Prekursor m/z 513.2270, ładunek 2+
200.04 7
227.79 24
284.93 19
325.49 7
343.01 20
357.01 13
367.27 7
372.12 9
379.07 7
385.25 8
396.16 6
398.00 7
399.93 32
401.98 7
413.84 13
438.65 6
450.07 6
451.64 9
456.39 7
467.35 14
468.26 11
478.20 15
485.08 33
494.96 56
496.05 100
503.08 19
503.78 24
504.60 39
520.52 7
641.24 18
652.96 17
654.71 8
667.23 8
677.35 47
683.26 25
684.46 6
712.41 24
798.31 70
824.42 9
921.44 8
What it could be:
#1 NLDYGQC[Carbamidomethyl]R, high
Elemental formula: C41H64N14O15S
Calculated mass: 1024.4396 Da
Precursor error: -0.2 ppm
Intensity explained: 25%
Cleavages seen: 3 of 7
Source protein: Phosphoenolpyruvate-protein phosphotransferase (Amuc_1756, B2UML8)
Protein positions: 553-560
Stretches of unproven order: Y4-R8
Peak labels:
200.04	a2
343.01	b3
399.93	y6^2
456.39	y7^2
478.20	a4
503.08	y4-17
683.26	y5
798.31	y6

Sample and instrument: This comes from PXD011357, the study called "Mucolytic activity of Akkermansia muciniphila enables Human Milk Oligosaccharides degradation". Source species: Akkermansia muciniphila ATCC BAA-835. The study asks whether Akkermansia muciniphila can grow on human milk and degrade human milk oligosaccharides using its mucin-degrading enzymes. Label-free proteomics compared cells grown in basal medium with purified mucin (15 h) against cells grown with 10% human milk (48 h), with 4 biological replicates each and each gel lane cut into three slices. Recorded for this sample: strain: Muc T (ATCC BAA-835); material: cells; genotype: wild type; medium: basal medium with 0.5% purified mucin; time: 15 h. Protease used: trypsin. Instrument: LTQ Orbitrap; fragmentation: CID. MS2 resolution: low (0.5 m/z tolerance).